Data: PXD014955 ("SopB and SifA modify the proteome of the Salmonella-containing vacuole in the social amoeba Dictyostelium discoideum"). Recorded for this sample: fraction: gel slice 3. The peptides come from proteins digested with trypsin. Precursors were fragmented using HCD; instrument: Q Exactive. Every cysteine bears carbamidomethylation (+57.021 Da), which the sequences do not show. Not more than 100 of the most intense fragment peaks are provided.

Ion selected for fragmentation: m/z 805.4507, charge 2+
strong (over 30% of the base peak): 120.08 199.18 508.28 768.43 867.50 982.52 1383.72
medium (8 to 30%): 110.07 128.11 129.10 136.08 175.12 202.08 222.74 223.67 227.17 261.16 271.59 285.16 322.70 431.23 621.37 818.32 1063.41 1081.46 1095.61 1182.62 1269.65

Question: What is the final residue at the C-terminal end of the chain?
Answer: R, that is, arginine.

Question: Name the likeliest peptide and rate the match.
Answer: ILNSSLDVFIGYLR 99%

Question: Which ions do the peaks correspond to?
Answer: 120.08 (F immonium) | 136.08 (Y immonium) | 175.12 (y1) | 199.18 (a2) | 202.08 (int NS) | 227.17 (b2) | 261.16 (int FI) | 508.28 (y4) | 621.37 (y5) | 768.43 (y6) | 867.50 (y7) | 982.52 (y8) | 1095.61 (y9) | 1182.62 (y10) | 1269.65 (y11) | 1383.72 (y12)

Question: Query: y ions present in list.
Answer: y1, y4, y5, y6, y7, y8, y9, y10, y11 and y12.

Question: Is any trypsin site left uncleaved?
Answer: None.